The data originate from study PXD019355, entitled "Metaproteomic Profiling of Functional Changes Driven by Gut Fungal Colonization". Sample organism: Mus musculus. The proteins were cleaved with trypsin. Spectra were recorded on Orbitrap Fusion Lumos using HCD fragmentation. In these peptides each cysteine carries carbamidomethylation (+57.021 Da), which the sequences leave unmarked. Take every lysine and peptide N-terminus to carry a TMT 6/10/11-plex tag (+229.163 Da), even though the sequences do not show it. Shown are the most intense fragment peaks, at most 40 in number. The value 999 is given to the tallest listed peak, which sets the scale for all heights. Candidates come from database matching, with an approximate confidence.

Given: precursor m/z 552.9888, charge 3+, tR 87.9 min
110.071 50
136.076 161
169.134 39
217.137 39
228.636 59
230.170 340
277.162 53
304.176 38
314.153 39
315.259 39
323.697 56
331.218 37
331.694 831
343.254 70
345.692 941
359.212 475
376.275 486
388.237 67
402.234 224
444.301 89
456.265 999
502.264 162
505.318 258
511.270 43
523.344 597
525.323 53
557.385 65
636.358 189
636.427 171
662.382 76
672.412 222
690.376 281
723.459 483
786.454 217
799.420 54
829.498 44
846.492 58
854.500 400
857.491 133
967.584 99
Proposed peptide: EPPHLMSIFK (99%)
Elemental formula: C72[13C]8H127N15[15N]2O18S
Monoisotopic mass: 1655.9475 Da
Matched intensity: 68%
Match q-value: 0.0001
Precursor neutral mass: 1655.945 Da
Residues whose order the peaks leave open: P3-H4
Interpreted peaks:
376.275 → y1
523.344 → y2
636.427 → y3
723.459 → y4
854.500 → y5
967.584 → y6
359.212 → b1
456.265 → b2
690.376 → b4
345.692 → b4(2+)
402.234 → b5(2+)
511.270 → b7(2+)
502.264 → b7-18(2+)
331.218 → a1
525.323 → a3
662.382 → a4
110.071 → H immonium
230.170 → intact tag